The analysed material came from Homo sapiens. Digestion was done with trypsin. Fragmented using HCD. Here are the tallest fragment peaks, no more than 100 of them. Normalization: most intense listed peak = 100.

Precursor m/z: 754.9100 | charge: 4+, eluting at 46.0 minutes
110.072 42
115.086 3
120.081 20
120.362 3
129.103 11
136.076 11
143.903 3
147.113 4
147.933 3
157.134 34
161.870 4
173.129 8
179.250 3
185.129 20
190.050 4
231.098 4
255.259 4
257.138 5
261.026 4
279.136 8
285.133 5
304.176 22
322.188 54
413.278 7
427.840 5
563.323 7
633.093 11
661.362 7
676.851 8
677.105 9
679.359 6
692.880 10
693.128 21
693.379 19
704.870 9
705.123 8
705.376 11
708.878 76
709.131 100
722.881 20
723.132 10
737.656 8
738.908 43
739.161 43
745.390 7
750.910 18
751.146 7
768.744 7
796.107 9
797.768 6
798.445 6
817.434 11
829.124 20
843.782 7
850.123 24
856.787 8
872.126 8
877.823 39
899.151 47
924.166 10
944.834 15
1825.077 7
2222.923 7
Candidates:
#1 ALHFVFKVGNRFQTARFYRDVLGM(ox)K [possible]
Precursor neutral mass: 3015.611 Da
Annotated peaks: 110.072 imm(H), 120.081 imm(F), 129.103 y1-H2O, 136.076 imm(Y), 147.113 y1, 157.134 a2, 185.129 b2, 304.176 b3-H2O, 322.188 b3, 563.323 y5, 708.878 y23++++, 709.131 y23++++ iso1, 738.908 parent-CH4SO++++, 739.161 parent-CH4SO++++ iso1, 817.434 y7-NH3, 850.123 y21+++, 899.151 y22+++, 944.834 y23+++